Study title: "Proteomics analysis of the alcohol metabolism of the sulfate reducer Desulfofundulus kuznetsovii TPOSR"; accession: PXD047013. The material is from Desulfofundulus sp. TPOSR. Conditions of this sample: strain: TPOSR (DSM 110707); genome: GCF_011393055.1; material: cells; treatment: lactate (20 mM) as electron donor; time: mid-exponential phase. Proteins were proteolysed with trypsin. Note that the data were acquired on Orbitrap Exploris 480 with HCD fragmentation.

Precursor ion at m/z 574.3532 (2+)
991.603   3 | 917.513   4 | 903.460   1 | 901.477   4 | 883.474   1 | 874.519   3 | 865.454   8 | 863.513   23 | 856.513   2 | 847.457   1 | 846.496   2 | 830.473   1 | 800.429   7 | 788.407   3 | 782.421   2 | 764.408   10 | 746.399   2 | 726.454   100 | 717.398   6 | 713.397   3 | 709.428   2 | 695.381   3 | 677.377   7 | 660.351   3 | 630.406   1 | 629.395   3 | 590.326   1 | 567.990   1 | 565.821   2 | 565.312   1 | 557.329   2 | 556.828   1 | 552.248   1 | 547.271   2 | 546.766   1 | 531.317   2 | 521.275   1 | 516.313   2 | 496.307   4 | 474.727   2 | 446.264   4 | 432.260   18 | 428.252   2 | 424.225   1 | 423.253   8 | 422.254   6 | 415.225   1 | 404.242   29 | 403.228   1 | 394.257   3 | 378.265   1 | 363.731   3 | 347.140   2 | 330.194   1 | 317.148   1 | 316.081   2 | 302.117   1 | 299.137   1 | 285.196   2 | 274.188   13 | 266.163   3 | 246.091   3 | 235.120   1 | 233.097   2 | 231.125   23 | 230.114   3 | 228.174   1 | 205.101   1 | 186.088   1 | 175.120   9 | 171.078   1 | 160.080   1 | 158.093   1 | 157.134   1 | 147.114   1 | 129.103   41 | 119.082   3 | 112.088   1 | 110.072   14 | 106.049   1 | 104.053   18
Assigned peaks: y1 175.120, y2 274.188, y3 403.228, y4 516.313, y5 629.395, y6 726.454, y6²⁺ 363.731, y7 863.513, y7²⁺ 432.260, y8 991.603, y8²⁺ 496.307, b3 285.196, b4 422.254, b8 874.519, y1-NH3 158.093, y6-NH3 709.428, y7-H2O²⁺ 423.253, b4-H2O 404.242, b8-H2O 856.513, a2 129.103, a4 394.257, int HP 235.120, int KH 266.163, immonium H 110.072, immonium R-NH3 112.088
Sequences that fit:
- GVKHPLLEVR 0.99
Mods: none
Formula: C52H90N16O13
Calculated mass: 1146.6873 Da
Cleavages seen: 8 of 9
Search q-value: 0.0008
Neutral mass: 1146.692 Da
Cleavage: one end was not made by the enzyme